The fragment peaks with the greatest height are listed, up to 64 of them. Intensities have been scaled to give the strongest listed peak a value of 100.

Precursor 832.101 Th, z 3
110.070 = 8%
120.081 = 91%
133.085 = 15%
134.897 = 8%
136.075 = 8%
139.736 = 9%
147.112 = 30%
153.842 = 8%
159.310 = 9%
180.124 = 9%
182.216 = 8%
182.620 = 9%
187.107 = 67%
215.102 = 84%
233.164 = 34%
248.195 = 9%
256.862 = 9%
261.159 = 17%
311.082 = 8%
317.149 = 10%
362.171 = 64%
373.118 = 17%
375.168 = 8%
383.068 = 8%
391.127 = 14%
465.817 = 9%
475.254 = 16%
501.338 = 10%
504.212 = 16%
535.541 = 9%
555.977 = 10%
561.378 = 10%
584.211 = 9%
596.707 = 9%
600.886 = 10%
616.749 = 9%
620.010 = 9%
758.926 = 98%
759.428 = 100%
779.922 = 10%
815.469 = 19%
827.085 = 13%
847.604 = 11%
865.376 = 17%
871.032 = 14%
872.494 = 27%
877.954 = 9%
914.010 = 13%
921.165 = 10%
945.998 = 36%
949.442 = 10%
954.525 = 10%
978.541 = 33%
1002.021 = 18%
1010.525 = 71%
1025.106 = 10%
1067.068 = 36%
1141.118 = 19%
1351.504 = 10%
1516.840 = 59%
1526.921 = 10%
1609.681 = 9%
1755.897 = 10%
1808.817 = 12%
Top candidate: DVFLEM[+15.9949]NIPYSVVRGEQIQLK (confidence 0.99)
Calculated mass: 2493.2937 Da; Intensity explained: 71%; Source protein: Complement C5 (C5, P01031); Organism: Homo sapiens; Observed mass: 2493.281 Da; Order not fixed by the main ion series: D1-V2, P9-R14, G15-Q17, I18-L20
Peak identities: 120.081: immonium F | 136.075: immonium Y | 147.112: y1 | 187.107: a2 | 215.102: b2 | 233.164: int. FL-CO | 261.159: int. FL | 362.171: b3 | 373.118: int. EM[+15.9949]N-H2O | 375.168: int. M[+15.9949]NI | 391.127: int. EM[+15.9949]N | 475.254: b4 | 501.338: y4 | 504.212: int. LEM[+15.9949]N | 758.926: y13^2 | 759.428: y13^2 M+1 | 815.469: y7 | 865.376: b7 | 872.494: y15^2 | 914.010: y16-CH4SO^2 | 945.998: y16^2 | 954.525: y8-NH3 | 1002.021: y17-NH3^2 | 1010.525: y17^2 | 1067.068: y18^2 | 1516.840: y13

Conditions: Sample from Homo sapiens. The proteins underwent trypsin digestion. Precursor fragmentation: HCD.